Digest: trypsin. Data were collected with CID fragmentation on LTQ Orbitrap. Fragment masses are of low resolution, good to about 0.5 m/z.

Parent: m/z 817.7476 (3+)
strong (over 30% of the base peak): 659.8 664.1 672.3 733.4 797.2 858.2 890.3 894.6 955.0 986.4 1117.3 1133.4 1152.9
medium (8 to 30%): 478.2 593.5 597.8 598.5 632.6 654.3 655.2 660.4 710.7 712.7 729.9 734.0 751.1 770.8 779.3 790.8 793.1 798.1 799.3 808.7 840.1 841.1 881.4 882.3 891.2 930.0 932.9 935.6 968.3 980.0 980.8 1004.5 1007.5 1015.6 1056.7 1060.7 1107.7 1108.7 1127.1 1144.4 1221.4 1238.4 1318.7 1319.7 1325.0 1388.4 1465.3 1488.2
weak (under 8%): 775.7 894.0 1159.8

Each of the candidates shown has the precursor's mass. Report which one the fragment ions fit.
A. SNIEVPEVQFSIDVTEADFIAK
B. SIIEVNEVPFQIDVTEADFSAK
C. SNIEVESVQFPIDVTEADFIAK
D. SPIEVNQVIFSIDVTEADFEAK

Pick C, SNIEVESVQFPIDVTEADFIAK.

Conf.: 99%
Matched peaks: 478.2 y4+; 664.1 y6+ +AD; 1318.7 y12+; 659.8 y12++; 733.4 y13++ +F; 797.2 y14++ +Q; 890.3 y16++ +SV; 955.0 y17++ +E; 1004.5 y18++ +V; 858.2 b8+; 986.4 b9+ +Q; 1133.4 b10+ +F; 729.9 b13++ +PID; 779.3 b14++ +V; 930.0 b17++ +TEA; 1117.3 b20++ +DFI; 1152.9 b21++ +A; 654.3 b6-H2O+; 655.2 b6-NH3+; 968.3 b9-H2O+; 672.3 b6+ or b12++; 894.6 b16++ or y8+; 1108.7 y10+ or b20-H2O++; 1319.7 y12+ M+1